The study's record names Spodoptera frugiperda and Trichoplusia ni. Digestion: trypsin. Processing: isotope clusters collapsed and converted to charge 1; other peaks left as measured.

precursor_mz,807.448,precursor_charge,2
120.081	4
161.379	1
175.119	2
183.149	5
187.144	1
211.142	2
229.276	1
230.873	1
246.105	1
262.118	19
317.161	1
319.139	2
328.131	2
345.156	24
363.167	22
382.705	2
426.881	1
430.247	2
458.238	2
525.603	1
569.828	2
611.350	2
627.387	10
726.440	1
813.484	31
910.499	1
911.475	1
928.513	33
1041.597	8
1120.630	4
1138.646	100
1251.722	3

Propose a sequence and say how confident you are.
FNTLPLN(+0.98)SVPEILR
How sure: firm
Close rivals: n/a

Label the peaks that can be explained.
1138.65: y10
928.51: y8
813.48: y7
345.16: b3-H2O
363.17: b3
262.12: b2
627.39: y5
1041.60: y9
183.15: LP-CO internal
120.08: imm. F
1120.63: y10-H2O
1251.72: y11
569.83: y10++
211.14: LP internal
175.12: y1
458.24: b4-H2O
910.50: y8-H2O
911.48: y8-NH3

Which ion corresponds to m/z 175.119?
m/z: 175.119 | Ion: y1 | Description: the last residue (R), charge 1+

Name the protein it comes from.
RNA helicase (LOC113493794, A0A7E5VHD5, Trichoplusia ni), residues 692 to 705.

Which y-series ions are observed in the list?
y1, y5, y7, y8, y9, y10 and y11.